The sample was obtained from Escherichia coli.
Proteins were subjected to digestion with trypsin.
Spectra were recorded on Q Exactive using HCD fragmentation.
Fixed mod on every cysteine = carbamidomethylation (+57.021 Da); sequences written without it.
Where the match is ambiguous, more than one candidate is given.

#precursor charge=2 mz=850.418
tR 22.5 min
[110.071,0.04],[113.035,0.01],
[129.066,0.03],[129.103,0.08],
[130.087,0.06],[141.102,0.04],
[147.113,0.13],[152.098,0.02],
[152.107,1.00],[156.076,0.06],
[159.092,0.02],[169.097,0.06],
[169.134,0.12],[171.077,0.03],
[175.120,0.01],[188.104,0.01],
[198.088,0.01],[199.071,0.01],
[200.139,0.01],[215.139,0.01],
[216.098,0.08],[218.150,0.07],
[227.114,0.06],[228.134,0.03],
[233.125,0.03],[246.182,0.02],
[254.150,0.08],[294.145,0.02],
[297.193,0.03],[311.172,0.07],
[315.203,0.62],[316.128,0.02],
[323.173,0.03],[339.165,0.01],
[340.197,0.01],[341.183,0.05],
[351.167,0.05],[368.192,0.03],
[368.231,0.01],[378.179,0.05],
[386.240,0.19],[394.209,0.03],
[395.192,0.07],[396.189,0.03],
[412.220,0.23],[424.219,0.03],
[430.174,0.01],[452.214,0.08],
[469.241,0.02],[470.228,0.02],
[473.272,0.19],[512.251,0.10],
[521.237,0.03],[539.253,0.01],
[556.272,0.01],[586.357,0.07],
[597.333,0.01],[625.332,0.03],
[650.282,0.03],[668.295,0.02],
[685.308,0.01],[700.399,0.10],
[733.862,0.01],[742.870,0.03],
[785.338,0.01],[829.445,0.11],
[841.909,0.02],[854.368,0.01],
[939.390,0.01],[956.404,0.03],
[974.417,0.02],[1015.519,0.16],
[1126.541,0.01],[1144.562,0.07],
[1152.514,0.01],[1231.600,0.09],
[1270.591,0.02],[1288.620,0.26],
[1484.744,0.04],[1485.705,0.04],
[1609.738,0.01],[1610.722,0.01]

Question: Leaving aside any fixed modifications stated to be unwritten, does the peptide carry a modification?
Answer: Yep: crotonylation on K3.

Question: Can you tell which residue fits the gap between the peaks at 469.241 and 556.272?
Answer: They sit 87.031 apart, and that matches serine (S) (residue mass 87.032).

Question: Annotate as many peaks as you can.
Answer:
* 147.113 = y1
* 218.150 = y2
* 315.203 = y3
* 386.240 = y4
* 473.272 = y5
* 586.357 = y6
* 700.399 = y7
* 829.445 = y8
* 1015.519 = y9
* 1144.562 = y10
* 1231.600 = y11
* 1288.620 = y12
* 1484.744 = y13
* 742.870 = y13 2+
* 216.098 = b2
* 412.220 = b3
* 469.241 = b4
* 556.272 = b5
* 129.103 = y1-H2O
* 130.087 = y1-NH3
* 200.139 = y2-H2O
* 297.193 = y3-H2O
* 368.231 = y4-H2O
* 733.862 = y13-H2O 2+
* 198.088 = b2-H2O
* 199.071 = b2-NH3
* 394.209 = b3-H2O
* 395.192 = b3-NH3
* 452.214 = b4-NH3
* 668.295 = b6-NH3
* 854.368 = b7-NH3
* 188.104 = a2
* 841.909 = p-NH3 2+
* 141.102 = internal AP-CO
* 169.097 = internal AP
* 228.134 = internal NL
* 254.150 = internal K[+68.0262]G
* 311.172 = internal NK[+68.0262]
* 316.128 = internal EW
* 323.173 = internal K[+68.0262]GS-H2O
* 341.183 = internal K[+68.0262]GS
* 368.192 = internal NK[+68.0262]G
* 430.174 = internal WEN
* 470.228 = internal K[+68.0262]GSE
* 159.092 = imm W

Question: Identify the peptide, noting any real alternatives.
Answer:
1) TNK[+68.0262]GSEWENLSAPAK (very strong)

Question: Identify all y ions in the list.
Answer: y1, y2, y3, y4, y5, y6, y7, y8, y9, y10, y11, y12 and y13.

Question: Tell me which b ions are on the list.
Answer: b2, b3, b4 and b5.